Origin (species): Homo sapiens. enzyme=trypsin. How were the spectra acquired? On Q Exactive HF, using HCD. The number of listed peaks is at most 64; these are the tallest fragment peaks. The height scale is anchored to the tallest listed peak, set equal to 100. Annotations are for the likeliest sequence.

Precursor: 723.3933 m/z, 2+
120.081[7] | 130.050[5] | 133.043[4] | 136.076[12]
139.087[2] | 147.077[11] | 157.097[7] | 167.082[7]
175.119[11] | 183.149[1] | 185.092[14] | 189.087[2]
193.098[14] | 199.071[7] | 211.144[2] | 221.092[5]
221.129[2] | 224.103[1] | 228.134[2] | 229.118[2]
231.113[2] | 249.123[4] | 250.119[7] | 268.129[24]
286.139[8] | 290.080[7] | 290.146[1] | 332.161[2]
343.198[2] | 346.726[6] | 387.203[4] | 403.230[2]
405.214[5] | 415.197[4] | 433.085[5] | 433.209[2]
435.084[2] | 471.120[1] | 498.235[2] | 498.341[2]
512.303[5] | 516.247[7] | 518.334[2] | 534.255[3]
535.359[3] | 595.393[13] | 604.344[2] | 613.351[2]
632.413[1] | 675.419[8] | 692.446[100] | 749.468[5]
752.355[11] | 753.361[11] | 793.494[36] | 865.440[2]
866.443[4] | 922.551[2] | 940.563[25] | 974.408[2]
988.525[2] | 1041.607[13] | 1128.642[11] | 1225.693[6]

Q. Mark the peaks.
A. 175.119 [y1]; 498.341 [y4]; 595.393 [y5]; 692.446 [y6]; 346.726 [y6(2+)]; 793.494 [y7]; 940.563 [y8]; 1041.607 [y9]; 1128.642 [y10]; 1225.693 [y11]; 613.351 [y11(2+)]; 221.092 [b2]; 675.419 [y6-NH3]; 922.551 [y8-H2O]; 512.303 [y9-H2O(2+)]; 604.344 [y11-H2O(2+)]; 193.098 [a2]; 157.097 [int. PS-CO]; 167.082 [int. PS-H2O]; 183.149 [int. PL-CO]; 185.092 [int. PS]; 189.087 [int. ST]; 211.144 [int. PL]; 221.129 [int. TF-CO]; 231.113 [int. TF-H2O]; 249.123 [int. TF]; 268.129 [int. PST-H2O]; 286.139 [int. PST]; 433.209 [int. PSTF]; 518.334 [int. PPPLL]; 534.255 [int. PSTFT]; 120.081 [imm(F)]; 136.076 [imm(Y)]

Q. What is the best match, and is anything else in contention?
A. GYPSTFTPPPLLR (confident)

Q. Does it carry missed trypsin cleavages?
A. No.

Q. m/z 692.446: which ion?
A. Peak at m/z 692.446, assigned y6: the last 6 residues (PPPLLR), charge 1+.

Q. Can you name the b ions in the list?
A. b2.